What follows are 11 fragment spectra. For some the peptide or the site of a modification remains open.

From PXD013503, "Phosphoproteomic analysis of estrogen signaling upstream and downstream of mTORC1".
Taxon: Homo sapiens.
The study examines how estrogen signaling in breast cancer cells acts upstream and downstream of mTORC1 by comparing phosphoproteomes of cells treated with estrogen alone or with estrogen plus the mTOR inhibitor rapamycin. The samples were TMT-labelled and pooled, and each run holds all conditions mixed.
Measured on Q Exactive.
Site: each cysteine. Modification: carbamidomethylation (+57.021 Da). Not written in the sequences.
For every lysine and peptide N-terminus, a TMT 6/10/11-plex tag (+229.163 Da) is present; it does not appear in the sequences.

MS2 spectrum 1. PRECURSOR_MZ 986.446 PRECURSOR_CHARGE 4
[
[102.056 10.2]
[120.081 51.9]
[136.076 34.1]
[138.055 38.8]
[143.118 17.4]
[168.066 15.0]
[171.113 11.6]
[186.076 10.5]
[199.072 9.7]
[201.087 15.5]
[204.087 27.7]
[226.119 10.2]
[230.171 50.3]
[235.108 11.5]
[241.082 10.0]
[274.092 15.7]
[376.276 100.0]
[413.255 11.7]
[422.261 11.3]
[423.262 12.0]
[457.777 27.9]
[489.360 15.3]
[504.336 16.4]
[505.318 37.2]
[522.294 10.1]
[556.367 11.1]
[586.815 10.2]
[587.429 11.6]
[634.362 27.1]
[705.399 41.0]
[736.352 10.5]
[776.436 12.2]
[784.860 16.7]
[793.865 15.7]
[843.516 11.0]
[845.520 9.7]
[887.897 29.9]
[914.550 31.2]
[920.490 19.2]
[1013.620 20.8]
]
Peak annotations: nothing assigned
Best candidate: none found

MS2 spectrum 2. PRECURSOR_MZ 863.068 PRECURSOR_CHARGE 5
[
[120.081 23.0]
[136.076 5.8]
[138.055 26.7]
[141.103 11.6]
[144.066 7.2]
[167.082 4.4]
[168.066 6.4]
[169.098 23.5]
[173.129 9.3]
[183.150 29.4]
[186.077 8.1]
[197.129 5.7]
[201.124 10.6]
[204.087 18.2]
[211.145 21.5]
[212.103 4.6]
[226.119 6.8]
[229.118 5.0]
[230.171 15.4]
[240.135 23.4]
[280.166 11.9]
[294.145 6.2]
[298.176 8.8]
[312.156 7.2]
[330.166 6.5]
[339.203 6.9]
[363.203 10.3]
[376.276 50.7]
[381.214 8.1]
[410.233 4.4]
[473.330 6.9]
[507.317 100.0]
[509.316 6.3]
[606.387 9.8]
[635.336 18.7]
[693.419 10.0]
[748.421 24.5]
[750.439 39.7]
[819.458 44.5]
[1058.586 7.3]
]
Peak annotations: nothing assigned
Best candidate: unidentified

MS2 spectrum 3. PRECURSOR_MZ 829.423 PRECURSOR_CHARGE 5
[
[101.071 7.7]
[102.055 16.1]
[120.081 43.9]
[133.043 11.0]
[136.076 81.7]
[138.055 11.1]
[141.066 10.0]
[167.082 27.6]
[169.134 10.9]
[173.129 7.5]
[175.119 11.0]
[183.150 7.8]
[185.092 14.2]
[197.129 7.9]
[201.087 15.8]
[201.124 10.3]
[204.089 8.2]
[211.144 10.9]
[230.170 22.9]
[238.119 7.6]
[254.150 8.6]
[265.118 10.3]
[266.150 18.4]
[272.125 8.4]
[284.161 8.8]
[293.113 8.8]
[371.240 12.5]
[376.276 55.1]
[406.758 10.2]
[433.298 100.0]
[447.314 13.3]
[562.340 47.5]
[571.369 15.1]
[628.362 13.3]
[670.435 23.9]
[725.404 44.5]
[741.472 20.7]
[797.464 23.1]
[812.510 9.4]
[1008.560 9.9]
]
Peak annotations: nothing assigned
Best candidate: unassigned

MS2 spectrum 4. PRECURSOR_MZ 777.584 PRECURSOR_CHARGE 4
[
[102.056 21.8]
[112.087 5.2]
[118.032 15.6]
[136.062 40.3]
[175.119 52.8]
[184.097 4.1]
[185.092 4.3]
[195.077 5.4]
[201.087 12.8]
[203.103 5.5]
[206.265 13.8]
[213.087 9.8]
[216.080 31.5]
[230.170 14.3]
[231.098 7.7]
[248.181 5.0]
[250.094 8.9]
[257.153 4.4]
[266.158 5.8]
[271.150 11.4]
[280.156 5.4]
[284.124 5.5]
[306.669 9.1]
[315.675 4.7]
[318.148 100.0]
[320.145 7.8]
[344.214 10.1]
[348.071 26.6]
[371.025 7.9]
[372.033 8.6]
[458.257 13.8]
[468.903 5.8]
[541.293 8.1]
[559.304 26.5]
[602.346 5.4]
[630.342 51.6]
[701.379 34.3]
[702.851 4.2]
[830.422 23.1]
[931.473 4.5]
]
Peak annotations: nothing assigned
Best candidate: no peptide assigned

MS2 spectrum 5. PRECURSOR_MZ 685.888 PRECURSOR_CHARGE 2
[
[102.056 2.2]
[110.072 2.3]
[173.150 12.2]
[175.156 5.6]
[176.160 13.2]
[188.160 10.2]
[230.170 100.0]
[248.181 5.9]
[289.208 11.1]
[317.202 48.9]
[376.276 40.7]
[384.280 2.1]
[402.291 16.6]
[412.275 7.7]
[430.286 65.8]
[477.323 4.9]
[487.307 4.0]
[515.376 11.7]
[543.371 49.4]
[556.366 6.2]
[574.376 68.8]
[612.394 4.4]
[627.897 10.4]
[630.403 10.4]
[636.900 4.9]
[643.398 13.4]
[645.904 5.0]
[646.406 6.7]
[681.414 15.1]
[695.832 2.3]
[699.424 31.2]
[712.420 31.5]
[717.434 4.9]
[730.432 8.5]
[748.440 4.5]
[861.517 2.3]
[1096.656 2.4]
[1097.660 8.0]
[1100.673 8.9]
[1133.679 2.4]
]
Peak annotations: y1 +K 376.276 | y2 +T 477.323 | y3 +P 574.376 | b1 +S 317.202 | b2 +L 430.286 | b3 +L 543.371 | b4 +S 630.403 | y3-H2O 556.366 | y4-H3PO4 643.398 | y5-H3PO4 730.432 | b2-H2O 412.275 | b4-H2O 612.394 | b5-H3PO4 699.424 | a1 289.208 | a2 402.291 | a3 515.376 | p-H3PO4(2+) 636.900 | cleaved tag 230.170
Best candidate: SLLSS[+79.9663]PTK - 0.90
Calculated mass: 1369.7624 Da
Residues whose order the peaks leave open: none

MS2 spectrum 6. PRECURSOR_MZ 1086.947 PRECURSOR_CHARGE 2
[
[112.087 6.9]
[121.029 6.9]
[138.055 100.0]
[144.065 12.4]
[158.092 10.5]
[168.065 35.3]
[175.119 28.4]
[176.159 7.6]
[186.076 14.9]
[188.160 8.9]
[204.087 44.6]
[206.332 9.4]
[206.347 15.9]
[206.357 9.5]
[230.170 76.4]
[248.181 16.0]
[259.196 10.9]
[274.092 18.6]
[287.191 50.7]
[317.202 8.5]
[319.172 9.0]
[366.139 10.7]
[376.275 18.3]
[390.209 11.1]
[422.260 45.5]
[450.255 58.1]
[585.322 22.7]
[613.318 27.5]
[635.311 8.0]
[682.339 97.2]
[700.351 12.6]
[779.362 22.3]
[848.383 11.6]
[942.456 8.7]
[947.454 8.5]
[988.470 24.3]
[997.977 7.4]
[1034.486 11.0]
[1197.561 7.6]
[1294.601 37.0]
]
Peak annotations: nothing assigned
Best candidate: not identified

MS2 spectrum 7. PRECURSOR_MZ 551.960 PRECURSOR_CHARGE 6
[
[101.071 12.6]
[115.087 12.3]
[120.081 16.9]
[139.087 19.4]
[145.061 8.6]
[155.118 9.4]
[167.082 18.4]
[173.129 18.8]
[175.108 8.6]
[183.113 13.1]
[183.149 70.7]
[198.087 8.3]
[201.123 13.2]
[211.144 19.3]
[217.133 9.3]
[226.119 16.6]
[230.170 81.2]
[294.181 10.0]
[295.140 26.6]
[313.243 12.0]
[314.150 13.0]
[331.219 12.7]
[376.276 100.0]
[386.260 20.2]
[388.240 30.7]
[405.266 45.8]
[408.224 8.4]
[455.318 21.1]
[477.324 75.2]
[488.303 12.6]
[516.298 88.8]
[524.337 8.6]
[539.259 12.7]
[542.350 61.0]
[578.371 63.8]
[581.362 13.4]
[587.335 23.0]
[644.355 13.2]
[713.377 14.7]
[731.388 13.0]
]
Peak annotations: nothing assigned
Best candidate: unassigned

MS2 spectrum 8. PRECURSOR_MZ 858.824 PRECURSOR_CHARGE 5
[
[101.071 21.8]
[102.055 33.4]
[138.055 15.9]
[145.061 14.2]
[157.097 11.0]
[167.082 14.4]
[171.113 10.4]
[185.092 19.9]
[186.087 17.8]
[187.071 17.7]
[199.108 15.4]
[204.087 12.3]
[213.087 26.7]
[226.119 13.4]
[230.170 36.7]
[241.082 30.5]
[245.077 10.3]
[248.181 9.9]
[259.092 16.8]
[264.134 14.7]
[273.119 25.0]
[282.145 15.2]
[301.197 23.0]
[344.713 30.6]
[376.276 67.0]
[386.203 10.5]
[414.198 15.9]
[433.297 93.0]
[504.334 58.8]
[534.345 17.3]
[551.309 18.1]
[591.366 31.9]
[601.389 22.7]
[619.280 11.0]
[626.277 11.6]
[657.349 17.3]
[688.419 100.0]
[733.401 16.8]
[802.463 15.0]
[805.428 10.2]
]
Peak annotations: nothing assigned
Best candidate: unidentified

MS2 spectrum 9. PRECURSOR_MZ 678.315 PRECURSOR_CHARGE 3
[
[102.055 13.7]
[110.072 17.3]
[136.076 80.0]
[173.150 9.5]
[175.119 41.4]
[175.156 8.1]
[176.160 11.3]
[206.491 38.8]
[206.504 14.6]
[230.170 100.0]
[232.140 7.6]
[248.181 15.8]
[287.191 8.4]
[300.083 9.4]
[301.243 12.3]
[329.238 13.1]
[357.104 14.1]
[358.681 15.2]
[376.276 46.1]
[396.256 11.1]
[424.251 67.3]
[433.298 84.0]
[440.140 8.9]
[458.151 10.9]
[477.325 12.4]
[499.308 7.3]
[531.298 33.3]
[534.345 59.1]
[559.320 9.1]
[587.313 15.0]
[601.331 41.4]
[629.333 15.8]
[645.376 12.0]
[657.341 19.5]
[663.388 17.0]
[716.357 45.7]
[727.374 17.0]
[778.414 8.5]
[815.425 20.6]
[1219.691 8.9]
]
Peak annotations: y1 +K 376.276 | y2 +G 433.298 | y3 +T 534.345 | y4 +E 663.388 | y5 +D 778.414 | b1 +G 287.191 | b2 +H 424.251 | b3 +Y 587.313 | b4 +E 716.357 | b4(2+) 358.681 | b5 +V 815.425 | y4-H2O 645.376 | a2 396.256 | a3 559.320 | imm(E) 102.055 | imm(H) 110.072 | imm(Y) 136.076 | cleaved tag 230.170
Best candidate: GHYEVTGS[+79.9663]DDETGK - 0.55; else GHYEVT[+79.9663]GSDDETGK - 0.45
Organism: Homo sapiens

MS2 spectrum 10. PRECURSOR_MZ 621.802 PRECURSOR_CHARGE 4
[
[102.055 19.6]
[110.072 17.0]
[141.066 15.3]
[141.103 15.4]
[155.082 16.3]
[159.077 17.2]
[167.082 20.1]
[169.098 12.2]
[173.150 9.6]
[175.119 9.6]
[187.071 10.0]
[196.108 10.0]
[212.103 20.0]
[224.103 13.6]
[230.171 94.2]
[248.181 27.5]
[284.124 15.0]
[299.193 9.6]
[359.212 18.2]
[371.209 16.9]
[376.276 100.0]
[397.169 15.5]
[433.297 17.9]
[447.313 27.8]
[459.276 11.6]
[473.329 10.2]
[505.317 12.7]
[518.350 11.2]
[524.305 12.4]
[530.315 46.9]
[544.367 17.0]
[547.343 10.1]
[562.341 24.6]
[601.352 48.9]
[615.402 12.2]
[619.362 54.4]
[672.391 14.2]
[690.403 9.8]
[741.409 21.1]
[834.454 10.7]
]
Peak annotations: nothing assigned
Best candidate: no reliable match

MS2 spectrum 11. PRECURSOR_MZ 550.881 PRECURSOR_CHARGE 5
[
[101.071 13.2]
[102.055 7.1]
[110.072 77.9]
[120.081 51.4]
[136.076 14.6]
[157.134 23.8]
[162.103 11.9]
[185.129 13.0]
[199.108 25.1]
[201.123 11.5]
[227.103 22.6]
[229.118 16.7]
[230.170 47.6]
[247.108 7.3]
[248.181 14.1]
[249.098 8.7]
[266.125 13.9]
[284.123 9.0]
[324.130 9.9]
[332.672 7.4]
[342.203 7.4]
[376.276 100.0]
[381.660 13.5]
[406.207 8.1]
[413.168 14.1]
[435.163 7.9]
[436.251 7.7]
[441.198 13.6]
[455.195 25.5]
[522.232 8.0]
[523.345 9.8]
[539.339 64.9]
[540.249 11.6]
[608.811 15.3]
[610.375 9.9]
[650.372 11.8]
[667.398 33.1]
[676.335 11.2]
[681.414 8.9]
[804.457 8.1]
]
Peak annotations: y1 +K 376.276 | y2 +Y 539.339 | y3 +Q 667.398 | y4 +H 804.457 | y8(2+) 608.811 | y8(3+) 406.207 | b4(2+) 381.660 | b5(2+) +F 455.195 | b7(2+) +VA 540.249 | y3-NH3 650.372 | b2-H3PO4 436.251 | b4-H3PO4(2+) 332.672 | internal-AI-CO 157.134 | internal-AI 185.129 | internal-PE-CO 199.108 | internal-LD-CO 201.123 | internal-PE 227.103 | internal-LD 229.118 | internal-HQ 266.125 | internal-PEG 284.123 | internal-GEH 324.130 | internal-ILD 342.203 | internal-PEGE 413.168 | imm(Q) 101.071 | imm(E) 102.055 | imm(H) 110.072 | imm(F) 120.081 | imm(Y) 136.076 | cleaved tag 230.170
Best candidate: S[+79.9663]HNNFVAILDLPEGEHQYK via the M+1 peak - 0.99
Calculated mass: 2748.3678 Da
Organism: Homo sapiens
Residues whose order the peaks leave open: S1-N4, V6-A7, I8-L11, P12-E15